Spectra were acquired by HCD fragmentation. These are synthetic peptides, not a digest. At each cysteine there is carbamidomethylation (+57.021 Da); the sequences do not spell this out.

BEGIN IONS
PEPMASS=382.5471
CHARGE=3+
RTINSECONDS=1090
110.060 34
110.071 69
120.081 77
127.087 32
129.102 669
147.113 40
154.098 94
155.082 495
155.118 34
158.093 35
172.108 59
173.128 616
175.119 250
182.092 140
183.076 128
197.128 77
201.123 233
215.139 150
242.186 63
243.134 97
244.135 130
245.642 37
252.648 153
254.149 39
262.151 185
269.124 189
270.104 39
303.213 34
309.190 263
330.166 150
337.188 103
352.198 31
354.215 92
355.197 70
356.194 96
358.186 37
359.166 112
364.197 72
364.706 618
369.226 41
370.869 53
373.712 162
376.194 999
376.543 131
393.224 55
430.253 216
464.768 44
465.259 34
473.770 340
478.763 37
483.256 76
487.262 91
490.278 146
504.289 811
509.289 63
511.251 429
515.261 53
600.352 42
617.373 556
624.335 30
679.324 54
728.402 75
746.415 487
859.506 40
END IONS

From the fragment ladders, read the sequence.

Converting the precursor at m/z 382.5471 (3+) to neutral mass gives 1144.619 Da.

y ions in order from the C-terminus, measured from water plus a proton (19.018):
y1 175.119: +156.101 = R
y2 262.151: +87.032 = S
y3 376.194: +114.043 = N
y4 504.289: +128.095 = K
y5 617.373: +113.084 = L/I
y6 746.415: +129.042 = E
y7 859.506: +113.091 = L/I
Delta mass, final y ion to intact peptide (MH+): 286.12 = a stretch of undetermined residues

Result: (286.12 Da)LELKNSR, incomplete where a mass is shown. Any L could be I.

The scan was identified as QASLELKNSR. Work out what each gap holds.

QAS accounts for the 286.12 gap (calc. 286.128).
The peptide's calculated mass is 1144.620 Da.

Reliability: very high, 99%
Annotated peaks:
158.093	y1-NH3
172.108	a2
173.128	internal SL-CO
175.119	y1
182.092	b2-H2O
183.076	b2-NH3
201.123	internal SL
215.139	internal LE-CO
242.186	internal LK
243.134	internal LE
244.135	y4-NH3^2+
252.648	y4^2+
262.151	y2
269.124	b3-H2O
309.190	y5^2+
330.166	internal SLE
358.186	y3-H2O
359.166	y3-NH3
364.706	y6-H2O^2+
373.712	y6^2+
376.194	y3
376.543	precursor-H2O^3+
430.253	y7^2+
464.768	y8-H2O^2+
465.259	y8-NH3^2+
473.770	y8^2+
487.262	y4-NH3
504.289	y4
509.289	y9^2+
511.251	b5-H2O
600.352	y5-NH3
617.373	y5
624.335	b6-H2O
728.402	y6-H2O
746.415	y6
859.506	y7